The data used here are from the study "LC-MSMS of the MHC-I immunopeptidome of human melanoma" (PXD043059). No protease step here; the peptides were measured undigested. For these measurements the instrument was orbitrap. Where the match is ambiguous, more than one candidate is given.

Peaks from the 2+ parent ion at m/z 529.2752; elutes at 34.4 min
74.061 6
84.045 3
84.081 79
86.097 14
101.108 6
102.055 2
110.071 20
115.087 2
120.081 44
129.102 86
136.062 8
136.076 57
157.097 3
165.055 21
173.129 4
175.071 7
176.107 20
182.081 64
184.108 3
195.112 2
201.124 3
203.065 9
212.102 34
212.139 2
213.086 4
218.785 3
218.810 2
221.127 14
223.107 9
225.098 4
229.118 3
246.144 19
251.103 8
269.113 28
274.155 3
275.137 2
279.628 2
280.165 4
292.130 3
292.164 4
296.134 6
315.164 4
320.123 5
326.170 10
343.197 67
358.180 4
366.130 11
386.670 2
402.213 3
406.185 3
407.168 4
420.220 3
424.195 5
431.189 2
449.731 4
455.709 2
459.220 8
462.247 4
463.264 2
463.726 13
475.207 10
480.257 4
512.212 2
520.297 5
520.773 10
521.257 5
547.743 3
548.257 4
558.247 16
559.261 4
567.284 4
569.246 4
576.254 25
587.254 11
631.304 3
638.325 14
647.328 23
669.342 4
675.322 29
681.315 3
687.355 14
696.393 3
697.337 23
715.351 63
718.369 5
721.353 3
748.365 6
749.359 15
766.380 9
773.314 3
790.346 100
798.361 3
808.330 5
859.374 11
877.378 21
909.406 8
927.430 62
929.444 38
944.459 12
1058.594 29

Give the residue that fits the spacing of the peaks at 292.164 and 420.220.
Taking the difference yields 128.056, in agreement with glutamine (Q), residue mass 128.059.

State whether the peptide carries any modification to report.
No, none.

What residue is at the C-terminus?
That is leucine or isoleucine (L/I).

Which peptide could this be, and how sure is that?
KYQASHPNL (99%)

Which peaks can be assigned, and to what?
{"immonium Q-NH3": 84.045, "immonium K-NH3": 84.081, "immonium L/I": 86.097, "a1": 101.108, "immonium H": 110.071, "immonium Y": 136.076, "y2-NH3": 229.118, "y2": 246.144, "b2-H2O": 274.155, "b2-NH3": 275.137, "b2": 292.164, "int ASH": 296.134, "y3-NH3": 326.170, "y3": 343.197, "b6++": 358.180, "b3-H2O": 402.213, "b3": 420.220, "int QASH": 424.195, "y4-H2O": 462.247, "b8++": 463.726, "y4": 480.257, "y5": 567.284, "y6": 638.325, "a6": 687.355, "b6-H2O": 697.337, "b6": 715.351, "y7-H2O": 748.365, "y7-NH3": 749.359, "y7": 766.380, "b8-NH3": 909.406, "y8": 929.444}

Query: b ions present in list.
b2, b3, b6 and b8.

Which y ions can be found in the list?
y2, y3, y4, y5, y6, y7 and y8.

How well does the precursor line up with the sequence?
The theoretical value, m/z 529.2749, yields a relative error of +0.6 ppm.

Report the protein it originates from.
Synaptosomal-associated protein 29 (SNAP29, O95721), residues 159 to 167.